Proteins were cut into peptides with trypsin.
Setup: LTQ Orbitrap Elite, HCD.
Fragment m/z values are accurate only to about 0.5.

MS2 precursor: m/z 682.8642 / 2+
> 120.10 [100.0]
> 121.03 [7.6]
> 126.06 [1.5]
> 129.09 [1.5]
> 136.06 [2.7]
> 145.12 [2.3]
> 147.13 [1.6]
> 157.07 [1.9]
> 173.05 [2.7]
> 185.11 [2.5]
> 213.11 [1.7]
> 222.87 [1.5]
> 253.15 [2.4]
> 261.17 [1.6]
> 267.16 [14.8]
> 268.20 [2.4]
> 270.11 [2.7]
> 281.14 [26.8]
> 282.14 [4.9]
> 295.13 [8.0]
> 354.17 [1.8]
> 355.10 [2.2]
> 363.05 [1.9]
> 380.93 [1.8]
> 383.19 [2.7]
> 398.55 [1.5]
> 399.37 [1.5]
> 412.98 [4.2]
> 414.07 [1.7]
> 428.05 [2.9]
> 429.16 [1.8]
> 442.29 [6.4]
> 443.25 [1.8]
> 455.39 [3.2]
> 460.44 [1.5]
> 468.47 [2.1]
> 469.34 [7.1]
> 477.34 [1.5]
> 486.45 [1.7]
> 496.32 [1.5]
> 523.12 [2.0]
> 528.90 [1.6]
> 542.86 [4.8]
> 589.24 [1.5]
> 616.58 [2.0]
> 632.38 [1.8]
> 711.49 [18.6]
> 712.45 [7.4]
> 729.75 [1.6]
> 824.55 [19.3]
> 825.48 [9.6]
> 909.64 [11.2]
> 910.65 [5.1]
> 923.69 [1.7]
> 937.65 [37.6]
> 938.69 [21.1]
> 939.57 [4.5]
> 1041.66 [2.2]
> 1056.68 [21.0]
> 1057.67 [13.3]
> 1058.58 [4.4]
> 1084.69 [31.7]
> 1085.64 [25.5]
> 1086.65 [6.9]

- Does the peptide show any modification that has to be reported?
  Negative.

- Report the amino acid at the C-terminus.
  D, that is, aspartate.

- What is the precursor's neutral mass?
  1363.714 Da, i.e. (m/z − 1.00728) × 2.

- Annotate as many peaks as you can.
  imm(F) at 120.10; a2 at 145.12; b2 at 173.05; y2 at 281.14; b4 at 442.29; b4 isotope at 443.25; b9++ at 469.34; b10++ at 542.86; b7 at 711.49; b7 isotope at 712.45; b8 at 824.55; b8 isotope at 825.48; a9 at 909.64; b9 at 937.65; b9 isotope at 938.69; a10 at 1056.68; b10 at 1084.69; b10 isotope at 1085.64

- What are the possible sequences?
  TALRPGDLLFFD - 99%